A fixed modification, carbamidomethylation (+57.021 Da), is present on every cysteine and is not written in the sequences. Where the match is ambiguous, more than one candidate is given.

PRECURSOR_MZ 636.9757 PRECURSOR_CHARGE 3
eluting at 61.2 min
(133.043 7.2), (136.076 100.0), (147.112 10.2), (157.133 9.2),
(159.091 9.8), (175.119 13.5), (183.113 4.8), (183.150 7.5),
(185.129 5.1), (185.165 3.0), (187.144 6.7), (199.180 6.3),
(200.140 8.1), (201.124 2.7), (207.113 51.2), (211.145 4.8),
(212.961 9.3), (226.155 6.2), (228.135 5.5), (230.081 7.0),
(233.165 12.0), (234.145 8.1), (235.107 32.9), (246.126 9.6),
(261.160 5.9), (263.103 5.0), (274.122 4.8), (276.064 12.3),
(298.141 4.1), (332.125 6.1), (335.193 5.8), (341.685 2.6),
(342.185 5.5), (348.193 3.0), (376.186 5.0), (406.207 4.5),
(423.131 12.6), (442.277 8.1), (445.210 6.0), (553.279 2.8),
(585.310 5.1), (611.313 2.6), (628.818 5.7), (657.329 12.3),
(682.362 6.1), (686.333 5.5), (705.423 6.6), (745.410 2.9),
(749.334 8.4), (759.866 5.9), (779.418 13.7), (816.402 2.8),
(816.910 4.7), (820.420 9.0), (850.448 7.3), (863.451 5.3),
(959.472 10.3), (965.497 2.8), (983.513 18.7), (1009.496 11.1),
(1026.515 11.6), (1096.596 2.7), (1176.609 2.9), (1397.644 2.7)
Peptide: not identified

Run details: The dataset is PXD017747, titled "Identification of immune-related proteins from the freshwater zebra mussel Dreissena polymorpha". Source species: Dreissena polymorpha. Protease: trypsin. Acquisition instrument: Q Exactive HF.